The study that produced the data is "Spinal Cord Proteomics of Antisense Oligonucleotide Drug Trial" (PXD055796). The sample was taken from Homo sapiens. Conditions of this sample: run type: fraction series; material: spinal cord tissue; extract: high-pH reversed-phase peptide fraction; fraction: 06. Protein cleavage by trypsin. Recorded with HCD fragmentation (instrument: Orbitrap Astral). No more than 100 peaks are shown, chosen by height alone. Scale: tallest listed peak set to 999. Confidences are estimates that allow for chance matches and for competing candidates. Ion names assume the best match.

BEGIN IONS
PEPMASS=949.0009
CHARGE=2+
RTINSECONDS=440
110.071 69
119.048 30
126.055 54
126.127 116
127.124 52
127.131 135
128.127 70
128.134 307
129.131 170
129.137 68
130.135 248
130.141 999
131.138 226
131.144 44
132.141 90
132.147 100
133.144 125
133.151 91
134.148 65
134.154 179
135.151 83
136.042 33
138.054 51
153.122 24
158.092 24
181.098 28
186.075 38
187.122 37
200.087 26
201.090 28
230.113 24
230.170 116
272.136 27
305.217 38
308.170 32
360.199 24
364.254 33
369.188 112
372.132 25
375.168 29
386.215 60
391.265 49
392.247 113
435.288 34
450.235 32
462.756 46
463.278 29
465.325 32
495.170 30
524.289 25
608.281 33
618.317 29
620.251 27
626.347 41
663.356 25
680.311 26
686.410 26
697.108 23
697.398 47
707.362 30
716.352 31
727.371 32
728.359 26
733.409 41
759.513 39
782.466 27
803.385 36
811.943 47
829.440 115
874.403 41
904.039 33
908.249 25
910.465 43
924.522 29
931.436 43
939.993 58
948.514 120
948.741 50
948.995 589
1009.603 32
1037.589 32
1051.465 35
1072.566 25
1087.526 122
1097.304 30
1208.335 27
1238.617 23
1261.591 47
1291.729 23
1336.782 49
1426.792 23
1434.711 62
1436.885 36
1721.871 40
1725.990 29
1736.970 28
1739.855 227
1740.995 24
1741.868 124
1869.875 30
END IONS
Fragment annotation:
126.127 → tag reporter
127.124 → tag reporter
127.131 → tag reporter
128.127 → tag reporter
128.134 → tag reporter
129.131 → tag reporter
129.137 → tag reporter
130.135 → tag reporter
130.141 → tag reporter
131.138 → tag reporter
131.144 → tag reporter
132.141 → tag reporter
132.147 → tag reporter
133.144 → tag reporter
133.151 → tag reporter
134.148 → tag reporter
134.154 → tag reporter
135.151 → tag reporter
158.092 → y1-NH3
272.136 → y2-NH3
305.217 → cleaved tag
364.254 → a1
369.188 → y3-NH3
372.132 → internal C(+57.02)PN
386.215 → y3
392.247 → b1
435.288 → a2
463.278 → b2
626.347 → b3
697.398 → b4
716.352 → y6
803.385 → y7
924.522 → b7
939.993 → prec-H2O^2
948.995 → prec^2
1009.603 → a8
1037.589 → b8
1087.526 → y11
1434.711 → y14
Best hit: (+304.21)-SAYALGGLGSGIC(+57.02)PNR - 0.99
Elemental formula: C75[13C]7H134N22[15N]2O25S; Error: +1.3 ppm; Backbone bonds with an ion: 10 of 15; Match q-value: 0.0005; Protein: Carbamoyl-phosphate synthase [ammonia], mitochondrial (CPS1, P31327); Order taken from the database: G11-C13, P14-R16